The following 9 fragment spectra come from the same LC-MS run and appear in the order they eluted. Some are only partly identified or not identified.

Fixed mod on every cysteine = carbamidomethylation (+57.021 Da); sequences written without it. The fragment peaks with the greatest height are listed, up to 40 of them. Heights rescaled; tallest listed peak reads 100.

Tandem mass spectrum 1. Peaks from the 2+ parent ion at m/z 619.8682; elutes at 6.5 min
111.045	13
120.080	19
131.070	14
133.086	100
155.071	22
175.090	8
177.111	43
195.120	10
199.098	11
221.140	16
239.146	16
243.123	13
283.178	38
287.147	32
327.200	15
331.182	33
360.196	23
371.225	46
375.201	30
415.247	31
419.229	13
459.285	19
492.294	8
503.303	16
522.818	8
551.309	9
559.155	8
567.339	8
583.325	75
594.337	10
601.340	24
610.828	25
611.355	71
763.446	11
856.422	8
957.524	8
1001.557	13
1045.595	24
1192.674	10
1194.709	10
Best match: unknown
Measured neutral mass: 1237.722 Da

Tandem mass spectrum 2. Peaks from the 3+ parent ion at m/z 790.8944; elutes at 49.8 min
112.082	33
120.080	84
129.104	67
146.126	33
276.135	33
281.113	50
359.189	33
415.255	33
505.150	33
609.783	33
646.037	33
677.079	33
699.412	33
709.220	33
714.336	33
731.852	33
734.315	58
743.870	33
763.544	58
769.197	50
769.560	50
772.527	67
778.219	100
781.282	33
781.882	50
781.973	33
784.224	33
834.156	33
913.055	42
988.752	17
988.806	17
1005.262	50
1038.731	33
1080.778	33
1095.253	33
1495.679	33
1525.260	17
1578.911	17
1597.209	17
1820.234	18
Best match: unknown
Measured neutral mass: 2369.661 Da

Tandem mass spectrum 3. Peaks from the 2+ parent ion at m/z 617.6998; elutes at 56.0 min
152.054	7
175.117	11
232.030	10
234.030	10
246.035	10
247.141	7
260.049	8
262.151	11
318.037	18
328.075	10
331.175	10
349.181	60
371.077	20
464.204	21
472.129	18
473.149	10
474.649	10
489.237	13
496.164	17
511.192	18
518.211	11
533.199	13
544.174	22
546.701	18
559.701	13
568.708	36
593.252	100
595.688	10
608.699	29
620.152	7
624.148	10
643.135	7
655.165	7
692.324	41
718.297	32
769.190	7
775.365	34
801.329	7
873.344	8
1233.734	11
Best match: no reliable match
Measured neutral mass: 1233.385 Da

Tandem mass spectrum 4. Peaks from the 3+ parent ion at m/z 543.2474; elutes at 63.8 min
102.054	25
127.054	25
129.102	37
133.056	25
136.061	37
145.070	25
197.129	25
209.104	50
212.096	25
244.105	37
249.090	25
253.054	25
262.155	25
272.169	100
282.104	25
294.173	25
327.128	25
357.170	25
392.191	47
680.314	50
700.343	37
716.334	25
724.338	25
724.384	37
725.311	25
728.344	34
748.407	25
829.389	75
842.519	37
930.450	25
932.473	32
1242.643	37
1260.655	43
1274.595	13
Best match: not identified
Measured neutral mass: 1626.720 Da

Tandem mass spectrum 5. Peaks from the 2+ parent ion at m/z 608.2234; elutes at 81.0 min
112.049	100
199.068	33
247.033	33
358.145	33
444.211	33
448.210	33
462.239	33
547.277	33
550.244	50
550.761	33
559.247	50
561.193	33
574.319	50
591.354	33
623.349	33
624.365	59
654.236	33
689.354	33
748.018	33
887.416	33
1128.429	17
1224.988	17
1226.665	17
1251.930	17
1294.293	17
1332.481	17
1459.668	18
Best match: unidentified
Measured neutral mass: 1214.432 Da

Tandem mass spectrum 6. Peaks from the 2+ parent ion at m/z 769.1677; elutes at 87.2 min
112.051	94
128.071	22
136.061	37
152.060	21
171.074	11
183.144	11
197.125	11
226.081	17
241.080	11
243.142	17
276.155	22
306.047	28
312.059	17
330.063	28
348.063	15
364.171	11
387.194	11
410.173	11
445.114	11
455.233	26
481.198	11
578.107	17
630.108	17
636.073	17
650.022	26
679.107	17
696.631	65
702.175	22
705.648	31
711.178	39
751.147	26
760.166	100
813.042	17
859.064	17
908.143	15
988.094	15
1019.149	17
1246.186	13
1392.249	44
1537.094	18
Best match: none found
Measured neutral mass: 1536.321 Da

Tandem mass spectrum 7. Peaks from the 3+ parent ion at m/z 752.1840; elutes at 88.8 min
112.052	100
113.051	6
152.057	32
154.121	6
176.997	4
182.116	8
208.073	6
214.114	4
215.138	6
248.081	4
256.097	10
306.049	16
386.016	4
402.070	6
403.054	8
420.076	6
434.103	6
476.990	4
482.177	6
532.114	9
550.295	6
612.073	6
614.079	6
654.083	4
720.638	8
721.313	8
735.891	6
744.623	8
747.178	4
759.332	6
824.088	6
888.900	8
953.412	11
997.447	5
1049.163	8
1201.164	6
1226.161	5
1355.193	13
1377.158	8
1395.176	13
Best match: no confident match
Measured neutral mass: 2253.530 Da

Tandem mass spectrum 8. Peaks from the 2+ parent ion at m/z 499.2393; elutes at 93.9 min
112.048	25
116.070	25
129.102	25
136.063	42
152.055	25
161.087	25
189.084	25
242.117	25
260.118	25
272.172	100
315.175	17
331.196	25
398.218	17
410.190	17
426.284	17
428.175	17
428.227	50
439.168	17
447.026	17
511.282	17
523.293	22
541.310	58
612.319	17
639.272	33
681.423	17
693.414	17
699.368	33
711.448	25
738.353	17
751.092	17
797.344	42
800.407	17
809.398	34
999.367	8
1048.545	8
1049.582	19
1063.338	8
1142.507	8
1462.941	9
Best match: STAVLSS[Phospho]PR (0.95)
Share of listed intensity explained: 34%
Measured neutral mass: 996.464 Da
Residues whose order the peaks leave open: S1-T2, V4-S6, P8-R9
Ion assignments:
| m/z | ion |
|---|---|
| 189.084 | b2 |
| 242.117 | b3-H2O |
| 272.172 | y2 |
| 428.227 | y4-H3PO4 |
| 439.168 | y3 |
| 541.310 | y5-H3PO4 |
| 738.353 | y6 |
| 809.398 | y7 |

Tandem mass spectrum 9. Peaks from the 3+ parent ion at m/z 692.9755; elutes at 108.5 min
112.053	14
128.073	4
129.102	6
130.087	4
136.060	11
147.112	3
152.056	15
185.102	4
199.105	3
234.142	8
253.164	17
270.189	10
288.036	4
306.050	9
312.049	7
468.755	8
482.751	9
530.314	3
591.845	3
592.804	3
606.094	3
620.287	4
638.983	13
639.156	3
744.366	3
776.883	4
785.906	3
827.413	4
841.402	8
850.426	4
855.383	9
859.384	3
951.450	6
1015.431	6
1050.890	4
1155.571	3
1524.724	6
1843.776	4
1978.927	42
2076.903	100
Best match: IRPAGS[Phospho]REDM[Oxidation]TFGAEESK (0.90)
Share of listed intensity explained: 21%
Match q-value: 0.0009
Measured neutral mass: 2075.905 Da
Residues whose order the peaks leave open: I1-R2, P3-D9, M10-F12, G13-E16
Ion assignments:
| m/z | ion |
|---|---|
| 129.102 | y1-H2O |
| 130.087 | y1-NH3 |
| 147.112 | y1 |
| 234.142 | y2 |
| 253.164 | b2-NH3 |
| 270.189 | b2 |
| 482.751 | b9-H3PO4^2+ |
| 620.287 | y6 |
| 855.383 | y16-H3PO4^2+ |
| 1015.431 | y9 |
| 1843.776 | b16 |

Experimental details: This one is from Arabidopsis thaliana. Proteins were subjected to digestion with trypsin. Spectra from TripleTOF 5600.